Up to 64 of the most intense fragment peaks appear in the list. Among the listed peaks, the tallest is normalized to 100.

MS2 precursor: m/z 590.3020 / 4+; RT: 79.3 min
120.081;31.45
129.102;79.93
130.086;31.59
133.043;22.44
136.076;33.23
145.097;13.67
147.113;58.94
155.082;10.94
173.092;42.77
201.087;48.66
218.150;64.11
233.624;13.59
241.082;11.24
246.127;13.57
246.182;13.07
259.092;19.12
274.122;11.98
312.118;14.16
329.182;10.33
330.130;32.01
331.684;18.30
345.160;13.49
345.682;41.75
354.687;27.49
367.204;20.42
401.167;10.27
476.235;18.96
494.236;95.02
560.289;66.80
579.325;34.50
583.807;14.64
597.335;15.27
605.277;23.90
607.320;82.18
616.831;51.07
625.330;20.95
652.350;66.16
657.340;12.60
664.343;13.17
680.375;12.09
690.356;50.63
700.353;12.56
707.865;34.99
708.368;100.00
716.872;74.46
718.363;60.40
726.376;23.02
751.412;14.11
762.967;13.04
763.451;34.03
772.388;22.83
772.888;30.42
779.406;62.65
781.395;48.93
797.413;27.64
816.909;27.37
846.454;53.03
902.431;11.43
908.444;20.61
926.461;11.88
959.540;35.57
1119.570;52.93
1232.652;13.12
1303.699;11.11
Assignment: EPRELTAEEALC(cam)LKLEEEAK, secure
Molecular formula: C100H168N26O37S
Precursor mass error: +0.2 ppm
Backbone bonds with an ion: 14 of 19
Taxon: Trichoplusia ni
Observed mass: 2357.179 Da
Interpreted peaks: 129.102 [y1-H2O], 130.086 [y1-NH3], 133.043 [C(cam) immonium], 145.097 [internal TA-CO], 147.113 [y1], 155.082 [internal TA-H2O], 173.092 [internal TA], 201.087 [internal AE], 218.150 [y2], 241.082 [internal EE-H2O], 246.127 [internal LC(cam)-CO], 259.092 [internal EE], 274.122 [internal LC(cam)], 312.118 [internal AEE-H2O], 329.182 [y3-H2O], 330.130 [internal AEE], 345.160 [internal ALC(cam)], 354.687 [b6-H2O++], 401.167 [internal AEEA], 476.235 [y4], 494.236 [b4-H2O], 560.289 [y9++], 597.335 [a5], 605.277 [y5], 607.320 [b5-H2O], 616.831 [y10++], 625.330 [b5], 652.350 [y11++], 700.353 [y6-H2O], 707.865 [y12-H2O++], 708.368 [b6-H2O], 716.872 [y12++], 718.363 [y6], 726.376 [b6], 772.388 [y13-H2O++], 772.888 [y13-H2O++ 13C], 779.406 [b7-H2O], 781.395 [y13++], 797.413 [b7], 816.909 [y14++], 846.454 [y7], 908.444 [b8-H2O], 926.461 [b8], 959.540 [y8], 1119.570 [y9], 1232.652 [y10], 1303.699 [y11]

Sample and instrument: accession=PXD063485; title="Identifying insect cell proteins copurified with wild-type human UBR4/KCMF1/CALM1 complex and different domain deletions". The sample was obtained from Trichoplusia ni. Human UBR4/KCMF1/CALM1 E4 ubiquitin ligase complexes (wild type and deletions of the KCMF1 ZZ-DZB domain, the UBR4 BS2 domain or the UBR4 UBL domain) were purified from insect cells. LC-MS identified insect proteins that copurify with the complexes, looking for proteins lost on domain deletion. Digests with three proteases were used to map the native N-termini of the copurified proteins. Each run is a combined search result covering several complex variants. enzyme=trypsin. Spectra were recorded on Orbitrap Exploris 480 using HCD fragmentation.